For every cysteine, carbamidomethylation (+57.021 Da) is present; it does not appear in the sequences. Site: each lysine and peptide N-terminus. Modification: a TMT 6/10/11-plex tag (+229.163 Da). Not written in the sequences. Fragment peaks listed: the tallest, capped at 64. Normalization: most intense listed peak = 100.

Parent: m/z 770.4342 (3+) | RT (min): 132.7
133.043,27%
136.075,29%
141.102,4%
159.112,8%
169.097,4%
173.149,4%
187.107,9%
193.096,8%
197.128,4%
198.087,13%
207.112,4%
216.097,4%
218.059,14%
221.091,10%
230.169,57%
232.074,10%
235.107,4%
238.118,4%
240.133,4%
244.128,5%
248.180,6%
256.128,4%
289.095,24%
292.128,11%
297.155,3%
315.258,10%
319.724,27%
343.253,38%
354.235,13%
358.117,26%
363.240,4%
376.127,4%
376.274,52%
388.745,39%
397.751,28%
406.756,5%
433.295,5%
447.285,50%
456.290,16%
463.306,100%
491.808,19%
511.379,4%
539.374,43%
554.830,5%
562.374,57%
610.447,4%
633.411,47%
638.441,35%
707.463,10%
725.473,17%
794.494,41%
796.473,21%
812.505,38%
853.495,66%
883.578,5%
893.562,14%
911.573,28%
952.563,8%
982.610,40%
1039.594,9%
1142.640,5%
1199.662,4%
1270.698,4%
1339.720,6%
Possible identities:
1. LPVVSSVACGASVGYAVSK: secure
Mods: only the fixed ones | Formula: C97[13C]8H175N23[15N]2O30S | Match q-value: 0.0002 | Organism: Mus musculus | Neutral mass: 2308.281 Da | Residues whose order the peaks leave open: P2-V3
Peak identities: 133.04: immonium C(cam), 136.08: immonium Y, 159.11: internal VS-CO, 169.10: internal VS-H2O, 187.11: internal VS, 193.10: internal GY-CO, 197.13: internal PV, 198.09: internal GAS-H2O, 207.11: internal YA-CO, 216.10: internal GAS, 218.06: internal CG, 221.09: internal GY, 230.17: tag ion, 232.07: internal AC, 235.11: internal YA, 244.13: internal SVG, 289.10: internal ACG, 292.13: internal GYA, 315.26: a1, 343.25: b1, 376.13: internal CGAS, 376.27: y1, 463.31: y2, 511.38: a3, 539.37: b3, 562.37: y3, 610.45: a4, 633.41: y4, 638.44: b4, 707.46: b5-H2O, 725.47: b5, 794.49: b6-H2O, 796.47: y5, 812.51: b6, 853.50: y6, 883.58: a7, 893.56: b7-H2O, 911.57: b7, 952.56: y7, 982.61: b8, 1039.59: y8, 1142.64: b9, 1199.66: b10, 1270.70: b11, 1339.72: b12-H2O

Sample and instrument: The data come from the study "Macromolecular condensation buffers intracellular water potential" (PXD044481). The biological source of the sample is Mus musculus. Proteins were digested with trypsin. Data were collected with HCD fragmentation on Q Exactive.